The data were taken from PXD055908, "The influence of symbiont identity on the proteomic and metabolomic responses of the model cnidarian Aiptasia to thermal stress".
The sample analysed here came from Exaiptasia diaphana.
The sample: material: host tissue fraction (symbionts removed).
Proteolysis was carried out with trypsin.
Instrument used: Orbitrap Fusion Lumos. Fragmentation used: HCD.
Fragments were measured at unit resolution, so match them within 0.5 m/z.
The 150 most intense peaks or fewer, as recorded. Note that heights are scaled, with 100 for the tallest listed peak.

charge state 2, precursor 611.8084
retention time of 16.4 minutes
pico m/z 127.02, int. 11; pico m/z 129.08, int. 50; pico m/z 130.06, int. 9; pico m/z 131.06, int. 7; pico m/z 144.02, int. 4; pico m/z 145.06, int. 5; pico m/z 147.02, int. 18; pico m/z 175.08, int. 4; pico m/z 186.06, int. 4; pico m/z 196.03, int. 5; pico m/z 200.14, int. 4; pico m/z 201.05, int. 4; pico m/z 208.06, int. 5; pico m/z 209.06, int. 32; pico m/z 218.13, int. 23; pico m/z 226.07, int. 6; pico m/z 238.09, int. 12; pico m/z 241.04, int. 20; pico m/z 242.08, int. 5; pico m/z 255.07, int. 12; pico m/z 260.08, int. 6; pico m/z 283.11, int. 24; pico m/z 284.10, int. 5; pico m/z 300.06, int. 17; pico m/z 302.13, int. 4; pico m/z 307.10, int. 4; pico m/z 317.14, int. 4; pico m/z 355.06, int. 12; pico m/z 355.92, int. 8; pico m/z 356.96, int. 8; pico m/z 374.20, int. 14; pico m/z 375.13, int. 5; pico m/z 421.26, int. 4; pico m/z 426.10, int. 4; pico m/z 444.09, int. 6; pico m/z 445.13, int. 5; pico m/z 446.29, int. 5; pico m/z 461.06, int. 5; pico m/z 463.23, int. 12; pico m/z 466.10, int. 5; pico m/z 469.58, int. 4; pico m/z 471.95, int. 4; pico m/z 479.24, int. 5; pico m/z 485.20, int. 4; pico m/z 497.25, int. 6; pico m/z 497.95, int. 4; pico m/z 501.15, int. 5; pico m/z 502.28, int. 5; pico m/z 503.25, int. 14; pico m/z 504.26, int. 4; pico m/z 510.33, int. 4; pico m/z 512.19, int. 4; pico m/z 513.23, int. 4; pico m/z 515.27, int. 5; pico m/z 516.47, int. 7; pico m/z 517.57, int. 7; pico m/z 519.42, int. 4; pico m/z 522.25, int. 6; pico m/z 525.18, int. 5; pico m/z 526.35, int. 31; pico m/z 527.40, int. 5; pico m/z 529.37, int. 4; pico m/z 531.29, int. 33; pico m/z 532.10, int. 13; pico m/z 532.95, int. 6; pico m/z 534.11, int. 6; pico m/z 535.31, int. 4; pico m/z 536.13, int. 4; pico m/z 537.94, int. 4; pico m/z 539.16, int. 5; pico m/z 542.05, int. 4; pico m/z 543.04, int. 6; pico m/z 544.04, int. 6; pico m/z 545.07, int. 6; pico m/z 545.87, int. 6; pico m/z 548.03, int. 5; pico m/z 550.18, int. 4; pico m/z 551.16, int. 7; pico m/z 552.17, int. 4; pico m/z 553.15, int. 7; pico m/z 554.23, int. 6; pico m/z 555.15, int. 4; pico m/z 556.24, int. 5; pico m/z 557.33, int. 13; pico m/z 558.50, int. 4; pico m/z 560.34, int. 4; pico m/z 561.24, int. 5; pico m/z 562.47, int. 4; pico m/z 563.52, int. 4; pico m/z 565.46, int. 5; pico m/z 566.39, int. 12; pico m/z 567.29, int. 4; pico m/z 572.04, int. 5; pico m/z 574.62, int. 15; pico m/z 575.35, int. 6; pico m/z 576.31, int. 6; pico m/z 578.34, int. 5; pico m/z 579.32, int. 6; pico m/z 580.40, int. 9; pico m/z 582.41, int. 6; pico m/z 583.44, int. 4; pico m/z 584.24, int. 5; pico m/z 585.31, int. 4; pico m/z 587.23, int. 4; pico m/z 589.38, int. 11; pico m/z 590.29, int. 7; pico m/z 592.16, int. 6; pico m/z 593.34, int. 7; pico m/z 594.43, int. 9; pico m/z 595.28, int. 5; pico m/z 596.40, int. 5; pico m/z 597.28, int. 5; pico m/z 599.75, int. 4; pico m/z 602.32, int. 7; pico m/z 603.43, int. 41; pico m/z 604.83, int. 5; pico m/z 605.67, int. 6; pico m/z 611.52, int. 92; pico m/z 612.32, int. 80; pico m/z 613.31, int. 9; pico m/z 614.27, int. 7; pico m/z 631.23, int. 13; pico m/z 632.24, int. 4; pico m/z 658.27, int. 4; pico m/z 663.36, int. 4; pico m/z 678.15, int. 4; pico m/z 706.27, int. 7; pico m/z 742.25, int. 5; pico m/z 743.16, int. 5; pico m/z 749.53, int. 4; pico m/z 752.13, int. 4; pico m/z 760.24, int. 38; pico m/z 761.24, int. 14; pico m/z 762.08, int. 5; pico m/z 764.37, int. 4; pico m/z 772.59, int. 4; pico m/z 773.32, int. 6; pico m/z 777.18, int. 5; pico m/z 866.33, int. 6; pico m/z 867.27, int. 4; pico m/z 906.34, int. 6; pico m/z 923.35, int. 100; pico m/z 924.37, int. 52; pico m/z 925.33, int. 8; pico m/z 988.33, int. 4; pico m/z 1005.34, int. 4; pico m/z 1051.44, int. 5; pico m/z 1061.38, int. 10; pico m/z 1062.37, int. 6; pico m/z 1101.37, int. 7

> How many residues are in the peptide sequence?
A total of 10 residues.

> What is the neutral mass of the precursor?
First m/z − 1.00728, then × 2: 1221.602 Da.

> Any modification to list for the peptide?
Yes, namely carbamidomethylation on the N-terminus.

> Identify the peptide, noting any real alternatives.
[+57.0215]-NKYEQEGVAK
Reliability: 85%

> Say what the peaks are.
129.08 -> y1-H2O | 144.02 -> a1 | 147.02 -> y1 | 218.13 -> y2 | 283.11 -> b2-NH3 | 300.06 -> b2 | 317.14 -> y3 | 374.20 -> y4 | 375.13 -> y4 isotope | 463.23 -> b3 | 485.20 -> y5-H2O | 503.25 -> y5 | 504.26 -> y5 isotope | 526.35 -> y9++ | 592.16 -> b4 | 631.23 -> y6 | 632.24 -> y6 isotope | 742.25 -> y7-H2O | 760.24 -> y7 | 761.24 -> y7 isotope | 923.35 -> y8 | 924.37 -> y8 isotope | 988.33 -> b8-NH3 | 1005.34 -> b8 | 1051.44 -> y9

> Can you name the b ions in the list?
b2, b3, b4 and b8.

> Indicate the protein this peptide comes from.
Myosin heavy chain (A0A913XA98), residues 1359 to 1368; it is shared, with other genes numbering 1.

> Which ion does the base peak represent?
At m/z 923.35: y8, corresponding to the last 8 residues (YEQEGVAK), charge 1+.

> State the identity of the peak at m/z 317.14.
The signal at m/z 317.14 corresponds to y3, namely the last 3 residues (VAK), charge 1+.